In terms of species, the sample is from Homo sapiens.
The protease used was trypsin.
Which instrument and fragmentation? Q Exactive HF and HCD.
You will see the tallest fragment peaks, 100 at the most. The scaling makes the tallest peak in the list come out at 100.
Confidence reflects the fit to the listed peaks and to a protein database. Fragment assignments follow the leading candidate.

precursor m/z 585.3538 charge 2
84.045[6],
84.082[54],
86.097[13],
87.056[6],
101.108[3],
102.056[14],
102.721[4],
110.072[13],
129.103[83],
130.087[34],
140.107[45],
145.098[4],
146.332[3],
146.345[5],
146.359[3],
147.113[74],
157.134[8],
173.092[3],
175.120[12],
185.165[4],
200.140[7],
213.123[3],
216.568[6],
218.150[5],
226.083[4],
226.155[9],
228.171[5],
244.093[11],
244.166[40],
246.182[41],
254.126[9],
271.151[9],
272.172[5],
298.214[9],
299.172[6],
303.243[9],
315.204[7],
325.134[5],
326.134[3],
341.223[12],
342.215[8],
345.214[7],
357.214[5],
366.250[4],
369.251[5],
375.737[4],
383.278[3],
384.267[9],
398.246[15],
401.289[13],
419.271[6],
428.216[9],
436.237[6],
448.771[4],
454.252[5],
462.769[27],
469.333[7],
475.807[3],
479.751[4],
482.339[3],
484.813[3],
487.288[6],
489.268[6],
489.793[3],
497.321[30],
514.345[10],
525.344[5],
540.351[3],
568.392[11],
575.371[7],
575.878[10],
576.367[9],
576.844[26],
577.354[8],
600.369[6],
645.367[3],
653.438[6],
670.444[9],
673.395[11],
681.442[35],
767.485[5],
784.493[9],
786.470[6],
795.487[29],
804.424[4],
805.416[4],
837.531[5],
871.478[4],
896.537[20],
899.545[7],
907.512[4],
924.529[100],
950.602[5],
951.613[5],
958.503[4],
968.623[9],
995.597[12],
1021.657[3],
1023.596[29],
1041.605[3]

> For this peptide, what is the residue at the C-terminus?
Residue: lysine (K).

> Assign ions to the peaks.
147.11,y1 +K
246.18,y2 +V
489.27,y4 +NE
673.40,y5 +K[Propionyl]
786.47,y6 +I
271.15,b2 +NR
497.32,b4 +II
681.44,b5 +K[Propionyl]
341.22,b5++
795.49,b6 +N
398.25,b6++
924.53,b7 +E
462.77,b7++
1023.60,b8 +V
129.10,y1-H2O
130.09,y1-NH3
228.17,y2-H2O
357.21,y3-H2O
254.13,b2-NH3
454.25,b7-NH3++
87.06,a1
767.49,a6
896.54,a7
995.60,a8
576.84,precursor-NH3++
226.08,int NE-H2O
244.09,int NE
298.21,int IK[Propionyl]
299.17,int K[Propionyl]N
383.28,int RII
428.22,int K[Propionyl]NE
525.34,int IIK[Propionyl]N
84.05,imm. E-H2O
84.08,imm. K-NH3
86.10,imm. L/I
101.11,imm. K
102.06,imm. E

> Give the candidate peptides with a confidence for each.
NRIIK[Propionyl]NEVK, probability 0.90